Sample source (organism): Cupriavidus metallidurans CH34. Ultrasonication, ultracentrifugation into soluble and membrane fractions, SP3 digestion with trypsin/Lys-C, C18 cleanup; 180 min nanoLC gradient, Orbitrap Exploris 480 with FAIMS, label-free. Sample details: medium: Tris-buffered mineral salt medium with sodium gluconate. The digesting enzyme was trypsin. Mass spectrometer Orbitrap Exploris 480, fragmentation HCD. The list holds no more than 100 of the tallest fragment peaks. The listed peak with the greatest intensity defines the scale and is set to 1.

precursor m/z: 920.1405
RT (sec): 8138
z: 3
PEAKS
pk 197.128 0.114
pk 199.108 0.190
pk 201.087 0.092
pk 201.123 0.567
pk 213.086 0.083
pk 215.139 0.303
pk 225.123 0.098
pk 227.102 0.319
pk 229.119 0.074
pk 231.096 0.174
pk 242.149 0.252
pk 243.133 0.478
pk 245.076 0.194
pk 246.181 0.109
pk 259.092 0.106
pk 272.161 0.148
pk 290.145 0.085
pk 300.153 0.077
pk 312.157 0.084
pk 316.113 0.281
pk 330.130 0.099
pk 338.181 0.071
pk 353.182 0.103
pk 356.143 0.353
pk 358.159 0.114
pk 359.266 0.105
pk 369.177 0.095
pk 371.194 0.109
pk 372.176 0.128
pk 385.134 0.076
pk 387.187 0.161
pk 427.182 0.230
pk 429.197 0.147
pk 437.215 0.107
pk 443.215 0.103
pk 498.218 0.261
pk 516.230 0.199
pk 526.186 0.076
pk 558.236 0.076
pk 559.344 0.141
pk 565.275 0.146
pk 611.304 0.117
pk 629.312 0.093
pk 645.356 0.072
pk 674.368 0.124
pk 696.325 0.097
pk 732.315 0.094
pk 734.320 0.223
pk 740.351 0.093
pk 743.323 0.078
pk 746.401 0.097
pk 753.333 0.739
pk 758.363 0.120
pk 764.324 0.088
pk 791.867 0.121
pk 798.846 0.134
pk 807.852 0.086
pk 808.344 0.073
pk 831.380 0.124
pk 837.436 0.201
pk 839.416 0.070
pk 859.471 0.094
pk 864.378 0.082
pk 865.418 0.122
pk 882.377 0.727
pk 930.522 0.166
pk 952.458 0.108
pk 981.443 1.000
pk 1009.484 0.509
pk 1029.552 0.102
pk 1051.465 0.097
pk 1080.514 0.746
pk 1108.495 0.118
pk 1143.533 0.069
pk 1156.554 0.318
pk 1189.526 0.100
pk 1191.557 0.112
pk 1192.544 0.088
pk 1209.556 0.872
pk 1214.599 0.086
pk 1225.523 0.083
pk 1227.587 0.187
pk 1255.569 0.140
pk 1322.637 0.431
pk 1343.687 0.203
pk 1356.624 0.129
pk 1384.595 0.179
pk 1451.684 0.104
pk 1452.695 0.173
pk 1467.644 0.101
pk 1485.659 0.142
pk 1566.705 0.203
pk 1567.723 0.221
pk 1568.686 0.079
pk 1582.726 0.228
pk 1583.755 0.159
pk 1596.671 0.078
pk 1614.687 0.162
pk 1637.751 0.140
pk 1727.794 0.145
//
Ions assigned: y5 (645.356), y6 +T (746.401), y7 +L (859.471), y8 +A (930.522), y12 (1343.687), b6 (732.315), b7 +V (831.380), b10 +TEQ (1189.526), b15++ (865.418), b14-NH3 (1583.755)
Likeliest peptide: THYC[Carbamidomethyl]GLVTEQLIGQEVALTGWVQR (confidence 0.90)
Formula: C122H192N34O37S
Calculated mass: 2757.3908 Da
Backbone bonds with an ion: 9 of 23
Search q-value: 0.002
Protein match: Aspartate--tRNA(Asp/Asn) ligase (aspS, Q1LRG2)
Position in protein: 6-29
Organism: Cupriavidus metallidurans
Observed mass: 2757.400 Da
Probably co-isolated: SLADELEVVEGMQFDR, charge 2, m/z 919.44; its peaks: b2 (201.123), b3 (272.161), y2 (290.145), b4 (387.187), y3 (437.215), b5 (516.230), y4 (565.275), b6 (629.312), y6 (753.333), b7 (758.363), y7 (882.377), y8 (981.443), y9 (1080.514), y10 (1209.556), y11 (1322.637), y12 (1451.684), y13 (1566.705), y14 (1637.751)